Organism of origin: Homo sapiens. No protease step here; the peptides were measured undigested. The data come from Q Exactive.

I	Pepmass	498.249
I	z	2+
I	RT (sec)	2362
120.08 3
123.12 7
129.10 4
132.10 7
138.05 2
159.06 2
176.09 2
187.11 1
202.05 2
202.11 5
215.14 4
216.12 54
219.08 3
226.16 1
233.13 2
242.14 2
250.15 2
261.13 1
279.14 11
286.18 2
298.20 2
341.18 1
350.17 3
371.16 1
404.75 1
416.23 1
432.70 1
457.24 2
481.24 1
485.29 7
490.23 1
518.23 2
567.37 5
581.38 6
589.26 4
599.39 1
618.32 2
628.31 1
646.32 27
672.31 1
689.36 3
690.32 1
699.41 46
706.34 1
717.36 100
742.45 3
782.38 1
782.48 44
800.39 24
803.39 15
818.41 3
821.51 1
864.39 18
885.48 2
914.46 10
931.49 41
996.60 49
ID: KPDSAFAM[+15.9949]L
Probability: 0.99
Other possibilities: none close
Calculated monoisotopic mass: 994.4794 Da
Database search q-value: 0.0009
From protein: ATP-binding cassette sub-family C member 12 (ABCC12, Q96J65)
Observed mass: 994.483 Da
Stretches of unproven order: K1-P2, S4-F6
Labelled peaks: y_1 at 132.10 | y_2-CH4SO at 215.14 | b_2 at 226.16 | y_2-H2O at 261.13 | y_2 at 279.14 | y_3-CH4SO at 286.18 | b_3 at 341.18 | y_3 at 350.17 | int. PDSA at 371.16 | b_8(2+) at 432.70 | b_5-H2O at 481.24 | int. PDSAF at 518.23 | int. PDSAFA at 589.26 | a_6 at 618.32 | b_6-H2O at 628.31 | b_6 at 646.32 | a_7 at 689.36 | y_7-CH4SO at 706.34 | b_7 at 717.36 | b_8-CH4SO at 800.39 | y_8-CH4SO at 803.39 | b_8 at 864.39